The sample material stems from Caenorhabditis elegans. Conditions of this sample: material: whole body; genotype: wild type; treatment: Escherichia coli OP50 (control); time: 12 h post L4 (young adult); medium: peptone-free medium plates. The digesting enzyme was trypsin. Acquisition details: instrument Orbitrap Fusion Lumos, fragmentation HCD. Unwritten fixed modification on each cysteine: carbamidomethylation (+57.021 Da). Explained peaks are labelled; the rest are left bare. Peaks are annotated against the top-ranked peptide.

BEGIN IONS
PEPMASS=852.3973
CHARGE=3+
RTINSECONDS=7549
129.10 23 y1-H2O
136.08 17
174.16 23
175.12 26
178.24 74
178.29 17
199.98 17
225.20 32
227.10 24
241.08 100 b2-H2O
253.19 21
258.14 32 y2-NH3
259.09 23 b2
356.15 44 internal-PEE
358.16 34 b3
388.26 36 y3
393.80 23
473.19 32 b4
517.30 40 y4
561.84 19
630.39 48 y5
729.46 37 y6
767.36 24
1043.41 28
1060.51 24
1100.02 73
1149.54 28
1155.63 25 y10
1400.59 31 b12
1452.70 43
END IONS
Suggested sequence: [Acetyl]-SEVDAQEEFHDAPEEAVIEIQK (confidence 0.90)
Theoretical neutral mass: 2554.1711 Da | Share of listed intensity explained: 50% | Cleavages seen: 8 of 21 | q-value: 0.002 | Organism: Caenorhabditis elegans | Stretches of unproven order: S1-E2, A5-A12, P13-A16, I20-K22